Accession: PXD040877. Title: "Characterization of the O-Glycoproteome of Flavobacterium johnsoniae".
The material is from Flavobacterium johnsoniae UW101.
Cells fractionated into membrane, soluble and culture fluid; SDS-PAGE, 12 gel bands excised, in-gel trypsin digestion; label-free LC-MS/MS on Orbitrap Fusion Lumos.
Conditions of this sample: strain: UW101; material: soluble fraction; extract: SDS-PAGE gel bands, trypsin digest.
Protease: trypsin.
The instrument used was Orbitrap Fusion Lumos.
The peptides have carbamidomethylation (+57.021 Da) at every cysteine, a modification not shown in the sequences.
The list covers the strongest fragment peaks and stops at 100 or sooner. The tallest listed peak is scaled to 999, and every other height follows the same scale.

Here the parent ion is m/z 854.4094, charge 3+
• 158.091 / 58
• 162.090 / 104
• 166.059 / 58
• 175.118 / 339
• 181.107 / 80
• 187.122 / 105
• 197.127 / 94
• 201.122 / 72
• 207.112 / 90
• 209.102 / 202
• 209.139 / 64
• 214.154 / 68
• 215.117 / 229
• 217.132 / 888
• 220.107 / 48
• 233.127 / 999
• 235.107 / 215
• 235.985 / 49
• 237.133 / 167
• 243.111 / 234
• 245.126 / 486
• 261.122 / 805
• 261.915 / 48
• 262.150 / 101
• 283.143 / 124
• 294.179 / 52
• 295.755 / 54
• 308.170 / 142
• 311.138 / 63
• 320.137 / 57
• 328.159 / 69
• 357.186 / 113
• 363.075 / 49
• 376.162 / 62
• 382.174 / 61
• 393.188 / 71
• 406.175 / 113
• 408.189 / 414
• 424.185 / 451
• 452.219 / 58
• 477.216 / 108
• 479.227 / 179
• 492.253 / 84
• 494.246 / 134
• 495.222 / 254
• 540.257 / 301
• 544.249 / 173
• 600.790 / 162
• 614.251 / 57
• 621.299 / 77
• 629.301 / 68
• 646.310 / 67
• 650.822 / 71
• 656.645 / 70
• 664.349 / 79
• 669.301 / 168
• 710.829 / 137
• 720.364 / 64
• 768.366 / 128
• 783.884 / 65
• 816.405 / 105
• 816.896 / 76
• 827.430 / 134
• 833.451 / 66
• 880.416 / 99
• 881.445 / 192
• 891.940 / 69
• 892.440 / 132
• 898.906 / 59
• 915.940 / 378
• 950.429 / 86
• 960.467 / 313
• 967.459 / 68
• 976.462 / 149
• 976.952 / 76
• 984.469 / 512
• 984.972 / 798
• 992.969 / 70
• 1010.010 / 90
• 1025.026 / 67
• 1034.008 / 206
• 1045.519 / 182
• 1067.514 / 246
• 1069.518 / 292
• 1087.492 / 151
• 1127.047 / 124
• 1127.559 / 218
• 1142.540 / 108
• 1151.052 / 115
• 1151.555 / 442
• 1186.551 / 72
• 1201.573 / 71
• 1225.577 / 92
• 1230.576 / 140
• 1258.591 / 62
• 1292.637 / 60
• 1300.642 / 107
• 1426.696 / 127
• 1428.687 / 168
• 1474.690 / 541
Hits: {"(ac)-AFYAVHAERPFYGELVEFMSR": "strong"}
Modifications: acetylation on the N-terminus; Elemental formula: C120H169N29O32S; Precursor error: -5.7 ppm; Matched intensity: 59%; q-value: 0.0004; Organism: Flavobacterium johnsoniae
Labelled peaks: y1-NH3 158.091, y1 175.118, int(HA-CO) 181.107, int(YA-CO) 207.112, int(HA) 209.102, int(VH-CO) 209.139, a2 233.127, int(YA) 235.107, int(VH) 237.133, b2-H2O 243.111, y2-NH3 245.126, b2 261.122, y2 262.150, int(FY-CO) 283.143, int(AVH) 308.170, int(FY) 311.138, int(AER) 357.186, y3-NH3 376.162, int(FYA) 382.174, y3 393.188, b3-H2O 406.175, int(PFY) 408.189, b3 424.185, int(HAER) 494.246, b4 495.222, y4 540.257, y5 669.301, y6 768.366, y14++ 880.416, y7 881.445, y15++ 915.940, y16++ 984.469, y16++ 13C 984.972, y17++ 1034.008, y9 1067.514, y18++ 1069.518, y19-NH3++ 1142.540, y19++ 1151.052, y10 1230.576, y12 1474.690